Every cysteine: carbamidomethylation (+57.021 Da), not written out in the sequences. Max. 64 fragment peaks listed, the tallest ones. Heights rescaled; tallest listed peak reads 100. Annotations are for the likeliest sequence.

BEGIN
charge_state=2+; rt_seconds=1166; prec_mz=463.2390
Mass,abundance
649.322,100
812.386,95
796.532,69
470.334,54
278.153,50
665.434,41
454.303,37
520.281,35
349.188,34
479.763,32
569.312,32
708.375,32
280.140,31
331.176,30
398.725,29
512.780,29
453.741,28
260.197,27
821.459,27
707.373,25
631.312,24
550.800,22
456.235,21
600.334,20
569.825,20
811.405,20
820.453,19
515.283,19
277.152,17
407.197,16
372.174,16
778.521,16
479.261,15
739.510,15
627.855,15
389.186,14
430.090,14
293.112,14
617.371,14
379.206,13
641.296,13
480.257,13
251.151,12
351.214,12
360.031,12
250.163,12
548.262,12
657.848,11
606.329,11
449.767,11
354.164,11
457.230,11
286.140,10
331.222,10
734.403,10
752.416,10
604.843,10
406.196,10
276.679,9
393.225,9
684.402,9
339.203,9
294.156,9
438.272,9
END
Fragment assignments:
277.152 → b2
278.153 → y2
354.164 → int. ELE-H2O
372.174 → int. ELE
389.186 → y3-H2O
406.196 → b3
407.197 → y3
520.281 → y4
631.312 → y5-H2O
649.322 → y5
812.386 → y6
Suggested sequence: LYELEMK, probability 0.99
PTMs: none; Chemical formula: C42H68N8O13S; Theoretical neutral mass: 924.4627 Da; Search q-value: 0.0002; Neutral mass: 924.463 Da
Probably co-isolated: KGAVVPLLK [z=2] - y2 260.197, y4 470.334, b7 665.434, y7 739.510, b8 778.521, y8 796.532

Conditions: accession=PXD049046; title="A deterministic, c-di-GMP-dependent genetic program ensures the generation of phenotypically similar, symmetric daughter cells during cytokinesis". The specimen is from Myxococcus xanthus. Protease for the digest: trypsin. MS2 spectra: HCD, acquired on Orbitrap Exploris 480.